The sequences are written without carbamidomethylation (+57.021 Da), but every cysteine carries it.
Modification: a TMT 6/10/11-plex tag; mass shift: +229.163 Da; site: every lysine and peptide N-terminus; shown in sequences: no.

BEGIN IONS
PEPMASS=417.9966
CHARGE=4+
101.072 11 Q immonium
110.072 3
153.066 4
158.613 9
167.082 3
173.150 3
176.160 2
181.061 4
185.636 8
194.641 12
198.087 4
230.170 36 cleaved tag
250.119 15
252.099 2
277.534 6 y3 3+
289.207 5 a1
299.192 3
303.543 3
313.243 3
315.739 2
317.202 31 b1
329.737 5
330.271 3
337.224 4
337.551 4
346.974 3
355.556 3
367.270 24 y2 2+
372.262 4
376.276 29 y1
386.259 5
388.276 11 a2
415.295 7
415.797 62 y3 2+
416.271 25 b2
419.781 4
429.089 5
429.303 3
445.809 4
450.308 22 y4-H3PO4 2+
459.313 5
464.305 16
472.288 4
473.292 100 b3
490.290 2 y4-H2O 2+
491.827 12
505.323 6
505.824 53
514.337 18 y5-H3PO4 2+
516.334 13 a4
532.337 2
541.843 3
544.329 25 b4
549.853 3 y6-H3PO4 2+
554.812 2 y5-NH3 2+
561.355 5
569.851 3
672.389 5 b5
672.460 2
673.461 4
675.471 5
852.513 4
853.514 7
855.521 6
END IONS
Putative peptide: SVGAQS[Phospho]PKK 0.99
Chemical formula: C62[13C]12H129N15[15N]3O22P | Error: -0.4 ppm | Intensity explained: 61% | Source protein: Nucleolar and coiled-body phosphoprotein 1 (Nolc1, P41777) | Species: Rattus norvegicus | Observed mass: 1667.957 Da | Order not fixed by the main ion series: none

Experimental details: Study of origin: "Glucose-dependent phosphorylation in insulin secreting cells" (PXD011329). In terms of species, the sample is from Rattus norvegicus. The sample: strain: INS-1E; material: cell lysate; medium: Krebs-Ringer bicarbonate HEPES buffer; extract: TiO2 phosphopeptide-enriched; multiplexed conditions: high glucose 16.7 mM and low glucose 2.5 mM at 5, 30 and 60 min. Enzymatic digestion was performed using trypsin. Instrument = LTQ Orbitrap Elite.